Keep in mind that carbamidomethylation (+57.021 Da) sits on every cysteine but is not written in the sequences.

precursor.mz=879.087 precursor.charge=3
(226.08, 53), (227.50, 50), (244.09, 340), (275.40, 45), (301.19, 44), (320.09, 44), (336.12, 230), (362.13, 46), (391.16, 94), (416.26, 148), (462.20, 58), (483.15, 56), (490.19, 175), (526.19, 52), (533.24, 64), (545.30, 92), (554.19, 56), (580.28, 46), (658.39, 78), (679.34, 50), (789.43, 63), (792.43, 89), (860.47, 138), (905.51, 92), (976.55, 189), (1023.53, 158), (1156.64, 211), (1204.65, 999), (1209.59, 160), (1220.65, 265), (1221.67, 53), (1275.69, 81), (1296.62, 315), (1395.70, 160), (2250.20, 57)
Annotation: 416.26 y4; 545.30 y5 +E; 658.39 y6 +I; 789.43 y7 +M; 860.47 y8 +A; 1023.53 y9 +Y; 1209.59 y11 +GE; 1296.62 y12 +S; 1395.70 y13 +V; 244.09 b2 +DQ; 391.16 b3 +F; 462.20 b4 +A; 533.24 b5 +A; 226.08 b2-H2O; 580.28 internal PTFAY
Candidate: DQFAAPTFAYQVSGEYAMIEGAIR (0.99)
Formula: C119H175N29O37S | Theoretical neutral mass: 2634.2424 Da | Cleavages seen: 13 of 23 | Source protein: Delta-aminolevulinic acid dehydratase (Pden_3809, A1B8N1) | Protein's organism: Paracoccus denitrificans | Residues whose order the peaks leave open: D1-Q2, P6-Q11, G14-E15, G21-R24
Another precursor seems to contribute: YGDM(+15.99)APMAIIEFVER (2+, m/z 879.41): 336.12 b3; 483.15 b4; 554.19 b5; 679.34 y5; 792.43 y6; 905.51 y7; 976.55 y8; 1204.65 y10

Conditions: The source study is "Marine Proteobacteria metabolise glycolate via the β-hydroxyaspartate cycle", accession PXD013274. Origin (species): Paracoccus denitrificans PD1222. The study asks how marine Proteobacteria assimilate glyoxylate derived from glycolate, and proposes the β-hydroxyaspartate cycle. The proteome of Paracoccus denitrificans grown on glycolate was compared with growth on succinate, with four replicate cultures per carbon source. Sample details: strain: PD1222; material: cells; time: mid-exponential phase; extract: SDS lysate, tryptic peptides (SP3). Digestion was done with trypsin. Mass spectrometer: Q Exactive.